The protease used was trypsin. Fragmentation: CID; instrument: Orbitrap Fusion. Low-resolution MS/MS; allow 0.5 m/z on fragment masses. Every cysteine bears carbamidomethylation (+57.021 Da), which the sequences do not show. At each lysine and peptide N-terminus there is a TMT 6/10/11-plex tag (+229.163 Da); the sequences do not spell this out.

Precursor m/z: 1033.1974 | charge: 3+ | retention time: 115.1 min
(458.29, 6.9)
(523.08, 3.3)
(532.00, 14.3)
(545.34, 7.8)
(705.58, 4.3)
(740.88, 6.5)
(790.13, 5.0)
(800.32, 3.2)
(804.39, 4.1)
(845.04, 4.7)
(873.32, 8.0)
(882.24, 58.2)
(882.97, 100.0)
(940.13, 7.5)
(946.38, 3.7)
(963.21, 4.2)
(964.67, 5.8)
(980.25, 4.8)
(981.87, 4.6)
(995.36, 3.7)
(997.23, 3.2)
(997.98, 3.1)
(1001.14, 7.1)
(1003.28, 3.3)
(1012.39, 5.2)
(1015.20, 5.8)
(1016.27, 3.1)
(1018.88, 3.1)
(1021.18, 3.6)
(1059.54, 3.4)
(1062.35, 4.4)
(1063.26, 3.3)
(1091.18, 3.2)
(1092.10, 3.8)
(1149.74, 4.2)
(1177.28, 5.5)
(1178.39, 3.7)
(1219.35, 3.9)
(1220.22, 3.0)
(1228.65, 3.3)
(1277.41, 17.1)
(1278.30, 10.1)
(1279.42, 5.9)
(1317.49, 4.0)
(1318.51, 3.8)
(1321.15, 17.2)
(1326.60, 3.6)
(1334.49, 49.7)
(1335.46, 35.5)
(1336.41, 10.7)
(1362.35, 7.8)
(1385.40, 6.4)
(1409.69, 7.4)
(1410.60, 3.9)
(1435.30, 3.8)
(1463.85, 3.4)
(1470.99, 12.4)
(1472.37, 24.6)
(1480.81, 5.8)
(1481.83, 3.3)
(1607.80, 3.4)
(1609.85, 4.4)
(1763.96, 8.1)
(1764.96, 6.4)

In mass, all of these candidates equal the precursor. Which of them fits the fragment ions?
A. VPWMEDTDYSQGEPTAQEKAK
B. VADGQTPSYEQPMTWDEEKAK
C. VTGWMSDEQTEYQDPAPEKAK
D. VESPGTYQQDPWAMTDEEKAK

D. Tally of matched b and y ions: 5 for A, 7 for B, 5 for C and 25 for D.

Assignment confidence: 99%
Ion assignments: 882.97 is y11²⁺; 1334.49 is b10; 1335.46 is b10 13C; 1321.15 is y19²⁺; 1277.41 is y18²⁺; 532.00 is y5²⁺; 1763.96 is y11; 873.32 is y11-H2O²⁺; 545.34 is b3; 940.13 is y12²⁺; 1409.69 is y8; 458.29 is b2; 740.88 is y9²⁺; 1385.40 is y20²⁺; 1764.96 is y11 13C; 1480.81 is y9; 845.04 is b13²⁺; 705.58 is y8²⁺; 1149.74 is y15²⁺; 1410.60 is y8 13C; 1463.85 is y9-NH3; 1481.83 is y9 13C; 1228.65 is y17²⁺